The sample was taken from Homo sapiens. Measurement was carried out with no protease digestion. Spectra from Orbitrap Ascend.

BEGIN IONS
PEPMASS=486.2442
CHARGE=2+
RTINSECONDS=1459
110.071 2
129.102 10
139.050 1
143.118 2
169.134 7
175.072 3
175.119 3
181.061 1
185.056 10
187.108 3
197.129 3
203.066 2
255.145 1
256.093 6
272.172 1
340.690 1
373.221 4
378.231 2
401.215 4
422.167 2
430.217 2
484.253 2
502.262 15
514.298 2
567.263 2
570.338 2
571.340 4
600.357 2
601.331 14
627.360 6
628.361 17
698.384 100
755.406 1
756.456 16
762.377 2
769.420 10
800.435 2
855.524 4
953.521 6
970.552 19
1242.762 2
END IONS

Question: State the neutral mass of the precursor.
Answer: 970.474 Da, obtained as 2 × (m/z − 1.00728).

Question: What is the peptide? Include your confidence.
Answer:
* DSAPVETPR (prob. 0.99)

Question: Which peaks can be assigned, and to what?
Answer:
y1 +R	175.12
y2 +P	272.17
y3 +T	373.22
y4 +E	502.26
y5 +V	601.33
y6 +P	698.38
y7 +A	769.42
b2 +DS	203.07
y2-NH3	255.15
y4-H2O	484.25
y6-H2O 2+	340.69
b2-H2O	185.06
b3-H2O	256.09
a2	175.07
internal-PV-CO	169.13
internal-PV	197.13